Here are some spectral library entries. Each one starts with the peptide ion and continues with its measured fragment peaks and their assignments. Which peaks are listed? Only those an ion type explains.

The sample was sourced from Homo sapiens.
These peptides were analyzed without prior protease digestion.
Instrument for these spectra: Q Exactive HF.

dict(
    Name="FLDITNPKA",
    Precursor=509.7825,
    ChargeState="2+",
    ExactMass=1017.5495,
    msms={120.0812: (100, "immonium F"), 233.1652: (78, "a(2)"), 758.4063: (63, "y(7)"), 86.0971: (57, "immonium L/I"), 315.2031: (31, "y(3)"), 226.1552: (23, "internal PK"), 530.2961: (16, "y(5)"), 261.1604: (12, "b(2)"), 376.1864: (11, "b(3)"), 643.3790: (11, "y(6)"), 84.0815: (7, "immonium K-NH3"), 871.4888: (7, "y(8)"), 201.1237: (6, "y(2)-NH3"), 429.2478: (4, "y(4)"), 229.1187: (3, "internal LD"), 218.1500: (3, "y(2)"), 212.1038: (3, "internal NP")}
)
Reliability: almost certain, 99%

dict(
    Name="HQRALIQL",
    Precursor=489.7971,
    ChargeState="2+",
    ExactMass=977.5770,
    msms={86.0970: (100, "immonium L/I"), 110.0716: (87, "immonium H"), 847.4886: (82, "b(7)"), 719.4307: (80, "b(6)"), 606.3469: (73, "b(5)"), 691.4386: (49, "a(6)"), 242.1497: (35, "y(2)-H2O"), 243.1336: (32, "y(2)-NH3"), 101.0714: (32, "immonium Q"), 132.1019: (17, "y(1)"), 841.5264: (16, "y(7)"), 819.4926: (15, "a(7)"), 260.1606: (14, "y(2)"), 713.4671: (8, "y(6)"), 589.3215: (8, "b(5)-NH3"), 578.3499: (7, "a(5)"), 493.2616: (7, "b(4)"), 266.1242: (6, "b(2)"), 249.0989: (5, "b(2)-NH3")}
)
Reliability: almost certain, 99%

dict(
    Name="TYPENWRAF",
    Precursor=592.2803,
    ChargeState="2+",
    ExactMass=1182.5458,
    msms={919.4435: (100, "y(7)"), 237.1239: (68, "y(2)"), 693.3485: (38, "y(5)"), 822.3898: (28, "y(6)"), 120.0813: (26, "immonium F"), 136.0761: (16, "immonium Y"), 265.1188: (9, "b(2)"), 166.0868: (6, "y(1)"), 84.0452: (5, "immonium E-H2O"), 579.3085: (4, "y(4)"), 341.1462: (4, "internal PEN"), 87.0561: (3, "immonium N")}
)
Reliability: almost certain, 99%

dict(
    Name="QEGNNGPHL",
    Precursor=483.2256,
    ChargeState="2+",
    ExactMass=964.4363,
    msms={86.0972: (100, "immonium L/I"), 132.1023: (62, "y(1)"), 816.3403: (51, "b(8)-H2O"), 708.3439: (46, "y(7)"), 241.0826: (42, "b(2)-NH3"), 423.2353: (32, "y(4)"), 537.2806: (24, "y(5)"), 101.0716: (18, "a(1)"), 366.2142: (17, "y(3)"), 582.2285: (16, "b(6)-H2O"), 269.1609: (15, "y(2)"), 230.1135: (15, "a(2)"), 417.6792: (14, "b(8)^2"), 87.0556: (13, "immonium N")}
)
Reliability: almost certain, 99%

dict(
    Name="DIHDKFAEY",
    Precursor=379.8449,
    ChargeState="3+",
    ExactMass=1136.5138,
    msms={136.0762: (100, "immonium Y"), 120.0814: (41, "immonium F"), 182.0819: (40, "y(1)"), 201.1240: (23, "a(2)"), 799.4117: (19, "a(7)"), 110.0719: (10, "immonium H"), 84.0452: (9, "immonium E-H2O"), 481.2049: (7, "b(4)"), 366.1770: (7, "b(3)"), 956.4490: (7, "b(8)"), 414.2072: (6, "b(7)^2"), 88.0400: (6, "a(1)"), 102.0556: (5, "immonium E"), 293.1137: (4, "y(2)-H2O"), 253.0933: (4, "internal HD"), 86.0972: (4, "immonium L/I"), 219.1134: (3, "internal FA"), 191.1182: (3, "internal FA-CO"), 738.3582: (3, "b(6)-H2O"), 369.6830: (3, "b(6)-H2O^2"), 348.1667: (3, "b(3)-H2O"), 84.0816: (3, "immonium K-NH3"), 201.0881: (2, "internal AE"), 756.3679: (2, "b(6)"), 469.7232: (2, "b(8)-H2O^2"), 827.4054: (2, "b(7)"), 173.0927: (2, "internal AE-CO")}
)
Reliability: almost certain, 98%